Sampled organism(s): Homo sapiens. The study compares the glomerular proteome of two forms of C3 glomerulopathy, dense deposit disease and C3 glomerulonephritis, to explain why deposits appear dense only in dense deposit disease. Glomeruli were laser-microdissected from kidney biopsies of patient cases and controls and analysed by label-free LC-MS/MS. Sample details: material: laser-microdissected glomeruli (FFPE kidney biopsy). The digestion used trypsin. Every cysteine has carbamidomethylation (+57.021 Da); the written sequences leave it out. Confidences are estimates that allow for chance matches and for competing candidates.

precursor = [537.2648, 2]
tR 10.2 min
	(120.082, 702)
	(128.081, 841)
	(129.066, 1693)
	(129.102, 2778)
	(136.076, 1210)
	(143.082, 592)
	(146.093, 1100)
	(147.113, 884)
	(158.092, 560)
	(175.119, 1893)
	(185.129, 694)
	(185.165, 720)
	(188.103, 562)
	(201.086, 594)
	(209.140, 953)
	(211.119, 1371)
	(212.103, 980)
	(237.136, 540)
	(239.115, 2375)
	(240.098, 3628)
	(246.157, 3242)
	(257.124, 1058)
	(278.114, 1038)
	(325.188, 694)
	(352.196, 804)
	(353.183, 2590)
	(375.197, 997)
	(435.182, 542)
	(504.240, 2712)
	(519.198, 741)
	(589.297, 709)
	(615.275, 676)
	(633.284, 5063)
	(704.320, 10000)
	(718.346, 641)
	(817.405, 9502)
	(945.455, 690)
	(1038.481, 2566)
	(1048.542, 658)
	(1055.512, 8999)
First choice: QQLAEEEAR
Probability correct: 0.99
Other contenders: none close
Chemical formula: C43H72N14O18; Theoretical neutral mass: 1072.5149 Da; Precursor mass error: +0.1 ppm; Matched intensity: 60%; Bond coverage: 8 of 8; From protein: Inverted formin-2 (INF2, Q27J81); Protein's organism: Homo sapiens; Precursor neutral mass: 1072.515 Da
Assignments:
- 158.092: y1-NH3+
- 175.119: y1+
- 185.129: LA internal
- 201.086: AE internal
- 239.115: b2-H2O+
- 240.098: b2-NH3+
- 246.157: y2+
- 257.124: b2+
- 352.196: b3-H2O+
- 353.183: b3-NH3+
- 375.197: y3+
- 504.240: y4+
- 615.275: y5-H2O+
- 633.284: y5+
- 704.320: y6+
- 817.405: y7+
- 945.455: y8+